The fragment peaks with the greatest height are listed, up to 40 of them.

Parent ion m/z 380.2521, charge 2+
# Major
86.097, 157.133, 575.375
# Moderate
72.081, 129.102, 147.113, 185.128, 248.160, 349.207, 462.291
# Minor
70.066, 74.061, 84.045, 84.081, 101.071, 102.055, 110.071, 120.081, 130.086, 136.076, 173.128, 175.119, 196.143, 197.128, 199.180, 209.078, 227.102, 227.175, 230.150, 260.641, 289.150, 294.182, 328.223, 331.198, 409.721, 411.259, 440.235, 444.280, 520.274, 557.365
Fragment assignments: a2 at 157.133; Imm-L/I at 86.097; y5 at 575.375; y3 at 349.207; b2 at 185.128; y4 at 462.291; y2 at 248.160; y1-H2O at 129.102; y1 at 147.113; int IL-CO at 199.180; Imm-K-NH3 at 84.081; int IL at 227.175; Imm-T at 74.061; y1-NH3 at 130.086; y2-H2O at 230.150; int LLT at 328.223; y5-H2O at 557.365; y4-H2O at 444.280; y3-H2O at 331.198
Best hit: AILLTTK
Confidence: very strong, 99%
Alternative assignments: none
Modified residues: none
Theoretical neutral mass: 758.4902 Da
Mass error: -0.7 ppm
Intensity explained: 80%
Bond coverage: 5 of 6
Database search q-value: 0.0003
Source protein: Pyridoxamine 5'-phosphate oxidase (RAM_00765, A0A9R0NQA3)
Location: 26-32
Organism: Amycolatopsis mediterranei
Order taken from the database: A1-I2

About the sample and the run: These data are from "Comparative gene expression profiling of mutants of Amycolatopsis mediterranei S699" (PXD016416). Species: Amycolatopsis mediterranei S699. Peptides were generated by digestion with trypsin. Instrument for these spectra: Q Exactive.